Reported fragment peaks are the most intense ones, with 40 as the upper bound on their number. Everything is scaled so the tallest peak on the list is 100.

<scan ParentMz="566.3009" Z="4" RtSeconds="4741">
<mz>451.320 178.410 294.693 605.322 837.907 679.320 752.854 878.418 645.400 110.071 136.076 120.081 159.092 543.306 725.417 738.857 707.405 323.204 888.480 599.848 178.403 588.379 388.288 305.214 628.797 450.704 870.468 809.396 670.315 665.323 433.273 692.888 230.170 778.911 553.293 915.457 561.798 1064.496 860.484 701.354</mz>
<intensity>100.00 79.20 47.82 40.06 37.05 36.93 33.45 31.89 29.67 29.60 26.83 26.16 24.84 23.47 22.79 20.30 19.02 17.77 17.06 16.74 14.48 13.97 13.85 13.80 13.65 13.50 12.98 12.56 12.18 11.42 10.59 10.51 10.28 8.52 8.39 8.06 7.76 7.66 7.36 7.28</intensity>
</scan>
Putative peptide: unassigned

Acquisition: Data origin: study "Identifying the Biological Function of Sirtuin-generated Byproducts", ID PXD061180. The sample material stems from Homo sapiens. Sample details: strain: HCT116; material: cell lysate; extract: soluble fraction after 48-58 °C heat gradient; multiplexed treatments: water control, O-acetyl-ADP-ribose, ADP-ribose, nicotinamide, NAD, AMP (1 mM each). The proteins underwent trypsin digestion. The instrument was Orbitrap Fusion Lumos, and the fragmentation method was HCD.